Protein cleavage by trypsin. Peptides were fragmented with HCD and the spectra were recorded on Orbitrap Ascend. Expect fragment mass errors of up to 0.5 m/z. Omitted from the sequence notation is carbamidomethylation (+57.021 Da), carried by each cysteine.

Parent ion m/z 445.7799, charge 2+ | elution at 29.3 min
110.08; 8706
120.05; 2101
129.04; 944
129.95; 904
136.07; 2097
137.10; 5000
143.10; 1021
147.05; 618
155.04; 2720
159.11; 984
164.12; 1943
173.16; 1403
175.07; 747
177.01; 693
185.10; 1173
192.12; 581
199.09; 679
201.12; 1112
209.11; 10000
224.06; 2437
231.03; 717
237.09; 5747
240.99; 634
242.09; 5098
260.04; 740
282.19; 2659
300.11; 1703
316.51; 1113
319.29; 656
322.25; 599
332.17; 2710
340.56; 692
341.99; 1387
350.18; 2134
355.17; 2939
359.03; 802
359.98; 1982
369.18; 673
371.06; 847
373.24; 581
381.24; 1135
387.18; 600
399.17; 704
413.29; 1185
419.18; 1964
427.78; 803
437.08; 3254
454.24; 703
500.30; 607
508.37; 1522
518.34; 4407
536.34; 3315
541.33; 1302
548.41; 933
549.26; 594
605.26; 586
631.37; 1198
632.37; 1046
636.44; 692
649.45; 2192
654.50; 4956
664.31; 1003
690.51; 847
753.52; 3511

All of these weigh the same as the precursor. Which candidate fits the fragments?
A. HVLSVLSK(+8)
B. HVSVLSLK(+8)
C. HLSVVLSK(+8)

Option A, HVLSVLSK(+8).

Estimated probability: 99%
Identified fragments: y1-H2O = 137.10, y1 = 155.04, a2 = 209.11, y2-H2O = 224.06, b2 = 237.09, y2 = 242.09, a3 = 322.25, b3-H2O = 332.17, b3 = 350.18, y3 = 355.17, b4-H2O = 419.18, y4 = 454.24, b5-H2O = 518.34, b5 = 536.34, y5 = 541.33, b6-H2O = 631.37, y6-H2O = 636.44, b6 = 649.45, y6 = 654.50, y7 = 753.52